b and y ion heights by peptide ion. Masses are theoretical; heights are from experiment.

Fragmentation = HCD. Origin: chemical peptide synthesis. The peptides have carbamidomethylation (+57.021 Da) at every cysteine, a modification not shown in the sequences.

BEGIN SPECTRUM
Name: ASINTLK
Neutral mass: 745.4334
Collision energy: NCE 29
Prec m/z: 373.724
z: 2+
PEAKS
peak(675.404, 753) [y6]
peak(588.372, 861) [y5]
peak(487.251, 85) [b5]
peak(475.287, 1000) [y4]
peak(386.203, 130) [b4]
peak(361.245, 338) [y3]
peak(294.689, 27) [y5²⁺]
peak(260.197, 464) [y2]
peak(159.076, 395) [b2]
peak(147.113, 788) [y1]
END SPECTRUM

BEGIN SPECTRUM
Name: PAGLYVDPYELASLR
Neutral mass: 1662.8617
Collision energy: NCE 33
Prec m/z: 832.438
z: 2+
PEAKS
peak(1566.816, 40) [y14]
peak(1495.779, 124) [y13]
peak(1438.758, 30) [y12]
peak(1325.674, 355) [y11]
peak(1162.610, 332) [y10]
peak(1063.542, 456) [y9]
peak(948.515, 1000) [y8]
peak(851.462, 28) [y7]
peak(716.361, 167) [b7]
peak(688.399, 20) [y6]
peak(601.334, 118) [b6]
peak(559.356, 58) [y5]
peak(502.266, 281) [b5]
peak(446.272, 49) [y4]
peak(375.235, 21) [y3]
peak(339.203, 396) [b4]
peak(288.203, 37) [y2]
peak(226.119, 428) [b3]
peak(175.119, 82) [y1]
peak(169.097, 212) [b2]
END SPECTRUM

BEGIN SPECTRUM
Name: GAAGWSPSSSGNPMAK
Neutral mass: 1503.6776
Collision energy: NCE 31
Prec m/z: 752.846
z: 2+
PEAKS
peak(1305.589, 43) [y13]
peak(1248.568, 46) [y12]
peak(1062.488, 656) [y11]
peak(975.456, 1000) [y10]
peak(888.385, 12) [b10]
peak(878.404, 119) [y9]
peak(801.353, 9) [b9]
peak(791.372, 119) [y8]
peak(704.340, 83) [y7]
peak(617.308, 55) [y6]
peak(560.286, 27) [y5]
peak(531.748, 62) [y11²⁺]
peak(530.236, 159) [b6]
peak(488.232, 172) [y10²⁺]
peak(446.243, 296) [y4]
peak(443.204, 114) [b5]
peak(257.124, 92) [b4]
peak(218.150, 61) [y2]
peak(200.103, 43) [b3]
peak(147.113, 39) [y1]
peak(129.066, 42) [b2]
END SPECTRUM

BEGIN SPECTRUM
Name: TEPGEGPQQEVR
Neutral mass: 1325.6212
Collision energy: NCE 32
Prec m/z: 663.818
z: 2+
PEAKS
peak(1096.538, 230) [y10]
peak(999.485, 172) [y9]
peak(942.464, 64) [y8]
peak(813.421, 220) [y7]
peak(756.400, 112) [y6]
peak(659.347, 12) [y5]
peak(548.773, 1000) [y10²⁺]
peak(531.289, 32) [y4]
peak(500.246, 12) [y9²⁺]
peak(471.736, 11) [y8²⁺]
peak(407.214, 22) [y7²⁺]
peak(403.230, 34) [y3]
peak(385.172, 2) [b4]
peak(378.704, 19) [y6²⁺]
peak(274.187, 68) [y2]
peak(231.098, 76) [b2]
peak(175.119, 41) [y1]
END SPECTRUM

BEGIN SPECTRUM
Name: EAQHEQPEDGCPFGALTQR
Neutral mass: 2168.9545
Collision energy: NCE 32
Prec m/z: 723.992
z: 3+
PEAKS
peak(1281.480, 73) [b11]
peak(1221.568, 31) [y11]
peak(1121.449, 104) [b10]
peak(1106.541, 59) [y10]
peak(1064.428, 31) [b9]
peak(1049.520, 23) [y9]
peak(949.401, 58) [b8]
peak(889.489, 1000) [y8]
peak(792.436, 263) [y7]
peak(724.335, 218) [y13²⁺]
peak(723.306, 509) [b6]
peak(645.368, 612) [y6]
peak(641.244, 27) [b11²⁺]
peak(595.247, 127) [b5]
peak(588.346, 83) [y5]
peak(561.228, 21) [b10²⁺]
peak(532.718, 27) [b9²⁺]
peak(525.263, 30) [y9²⁺]
peak(517.309, 121) [y4]
peak(475.204, 24) [b8²⁺]
peak(466.204, 73) [b4]
peak(445.248, 364) [y8²⁺]
peak(404.225, 86) [y3]
peak(201.087, 17) [b2]
peak(175.119, 74) [y1]
END SPECTRUM

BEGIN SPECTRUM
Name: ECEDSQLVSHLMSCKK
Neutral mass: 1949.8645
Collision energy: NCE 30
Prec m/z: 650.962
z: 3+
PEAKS
peak(1202.638, 73) [y10]
peak(1089.554, 188) [y9]
peak(990.486, 336) [y8]
peak(911.418, 100) [y15²⁺]
peak(903.454, 123) [y7]
peak(902.887, 26) [b15²⁺]
peak(831.403, 1000) [y14²⁺]
peak(766.882, 954) [y13²⁺]
peak(766.395, 151) [y6]
peak(709.368, 671) [y12²⁺]
peak(665.852, 220) [y11²⁺]
peak(653.311, 197) [y5]
peak(601.823, 449) [y10²⁺]
peak(545.281, 458) [y9²⁺]
peak(522.270, 138) [y4]
peak(495.747, 405) [y8²⁺]
peak(452.231, 141) [y7²⁺]
peak(435.238, 60) [y3]
peak(290.081, 196) [b2]
peak(275.208, 70) [y2]
peak(147.113, 209) [y1]
END SPECTRUM

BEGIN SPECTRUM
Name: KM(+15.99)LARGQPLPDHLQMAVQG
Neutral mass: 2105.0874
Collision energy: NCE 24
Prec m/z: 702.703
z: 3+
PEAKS
peak(989.503, 88) [y18²⁺]
peak(952.006, 1000) [b17²⁺]
peak(902.471, 489) [b16²⁺]
peak(866.953, 91) [b15²⁺]
peak(801.433, 125) [b14²⁺]
peak(737.403, 49) [b13²⁺]
peak(680.861, 65) [b12²⁺]
peak(505.244, 51) [y5]
peak(401.224, 408) [b7²⁺]
peak(303.166, 83) [y3]
peak(204.098, 419) [y2]
END SPECTRUM

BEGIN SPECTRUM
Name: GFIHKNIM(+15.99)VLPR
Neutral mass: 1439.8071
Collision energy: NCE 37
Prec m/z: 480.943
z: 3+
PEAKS
peak(986.582, 153) [y8]
peak(858.487, 291) [y7]
peak(810.462, 35) [b7]
peak(744.444, 95) [y6]
peak(697.378, 104) [b6]
peak(631.360, 210) [y5]
peak(618.866, 13) [y10²⁺]
peak(583.335, 83) [b5]
peak(562.324, 380) [y9²⁺]
peak(493.794, 211) [y8²⁺]
peak(484.324, 1000) [y4]
peak(479.252, 13) [b8²⁺]
peak(455.240, 111) [b4]
peak(405.735, 28) [b7²⁺]
peak(385.256, 500) [y3]
peak(372.725, 9) [y6²⁺]
peak(349.193, 50) [b6²⁺]
peak(318.181, 23) [b3]
peak(316.183, 18) [y5²⁺]
peak(272.172, 695) [y2]
peak(205.097, 342) [b2]
peak(175.119, 313) [y1]
peak(136.589, 9) [y2²⁺]
END SPECTRUM

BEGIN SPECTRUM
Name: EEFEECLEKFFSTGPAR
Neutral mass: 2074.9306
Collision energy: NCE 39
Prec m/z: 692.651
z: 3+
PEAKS
peak(1252.668, 128) [y11]
peak(1139.584, 292) [y10]
peak(1010.542, 290) [y9]
peak(909.430, 130) [y15²⁺]
peak(882.447, 788) [y8]
peak(835.896, 115) [y14²⁺]
peak(735.378, 819) [y7]
peak(706.853, 129) [y12²⁺]
peak(588.310, 714) [y6]
peak(505.775, 119) [y9²⁺]
peak(501.278, 477) [y5]
peak(406.161, 142) [b3]
peak(400.230, 324) [y4]
peak(343.209, 201) [y3]
peak(259.092, 308) [b2]
peak(175.119, 1000) [y1]
END SPECTRUM

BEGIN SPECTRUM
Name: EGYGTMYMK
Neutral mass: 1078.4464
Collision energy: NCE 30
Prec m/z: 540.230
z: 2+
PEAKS
peak(950.411, 126) [y8]
peak(893.390, 193) [y7]
peak(730.326, 1000) [y6]
peak(673.305, 325) [y5]
peak(572.257, 377) [y4]
peak(447.198, 60) [y7²⁺]
peak(441.217, 381) [y3]
peak(337.156, 21) [y5²⁺]
peak(278.153, 365) [y2]
peak(187.071, 104) [b2]
peak(147.113, 427) [y1]
END SPECTRUM

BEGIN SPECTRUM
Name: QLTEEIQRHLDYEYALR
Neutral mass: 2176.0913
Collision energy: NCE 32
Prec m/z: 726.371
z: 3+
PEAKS
peak(1179.579, 52) [y9]
peak(1042.520, 89) [y8]
peak(1025.024, 108) [y16²⁺]
peak(968.482, 1000) [y15²⁺]
peak(929.436, 233) [y7]
peak(917.958, 261) [y14²⁺]
peak(909.936, 44) [b14²⁺]
peak(853.436, 254) [y13²⁺]
peak(814.409, 312) [y6]
peak(788.915, 240) [y12²⁺]
peak(732.373, 142) [y11²⁺]
peak(714.367, 147) [b6]
peak(682.352, 17) [b11²⁺]
peak(668.344, 100) [y10²⁺]
peak(651.346, 62) [y5]
peak(624.838, 18) [b10²⁺]
peak(568.296, 16) [b9²⁺]
peak(522.303, 89) [y4]
peak(359.240, 25) [y3]
peak(326.177, 67) [y5²⁺]
peak(242.150, 120) [b2]
peak(175.119, 145) [y1]
END SPECTRUM

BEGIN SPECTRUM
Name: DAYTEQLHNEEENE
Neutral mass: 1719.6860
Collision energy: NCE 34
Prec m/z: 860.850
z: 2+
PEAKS
peak(1459.597, 68) [b12]
peak(1371.566, 76) [y11]
peak(1330.555, 154) [b11]
peak(1270.518, 54) [y10]
peak(1201.512, 164) [b10]
peak(1141.476, 50) [y9]
peak(1072.469, 153) [b9]
peak(1013.417, 81) [y8]
peak(958.427, 212) [b8]
peak(900.333, 228) [y7]
peak(821.368, 170) [b7]
peak(763.274, 34) [y6]
peak(708.284, 144) [b6]
peak(686.287, 64) [y11²⁺]
peak(601.260, 32) [b10²⁺]
peak(580.225, 119) [b5]
peak(520.189, 33) [y4]
peak(451.182, 358) [b4]
peak(391.146, 97) [y3]
peak(350.135, 622) [b3]
peak(262.103, 1000) [y2]
peak(187.071, 685) [b2]
peak(148.060, 648) [y1]
END SPECTRUM

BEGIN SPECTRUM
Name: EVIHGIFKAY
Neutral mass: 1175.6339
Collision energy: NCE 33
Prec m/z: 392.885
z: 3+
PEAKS
peak(835.446, 80) [y7]
peak(698.387, 220) [y6]
peak(641.366, 29) [y5]
peak(536.283, 34) [b5]
peak(528.282, 278) [y4]
peak(524.303, 21) [y9²⁺]
peak(474.769, 157) [y8²⁺]
peak(418.227, 1000) [y7²⁺]
peak(381.213, 390) [y3]
peak(264.644, 30) [y4²⁺]
peak(253.118, 303) [y2]
peak(229.118, 20) [b2]
peak(182.081, 605) [y1]
END SPECTRUM

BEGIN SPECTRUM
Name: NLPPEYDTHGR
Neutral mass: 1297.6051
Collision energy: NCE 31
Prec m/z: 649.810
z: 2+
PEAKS
peak(1071.485, 151) [y9]
peak(974.433, 125) [y8]
peak(877.380, 25) [y7]
peak(748.337, 37) [y6]
peak(585.274, 15) [y5]
peak(536.246, 1000) [y9²⁺]
peak(487.720, 173) [y8²⁺]
peak(470.247, 37) [y4]
peak(439.194, 5) [y7²⁺]
peak(369.199, 8) [y3]
peak(325.187, 38) [b3]
peak(232.140, 3) [y2]
peak(228.134, 37) [b2]
peak(175.119, 53) [y1]
END SPECTRUM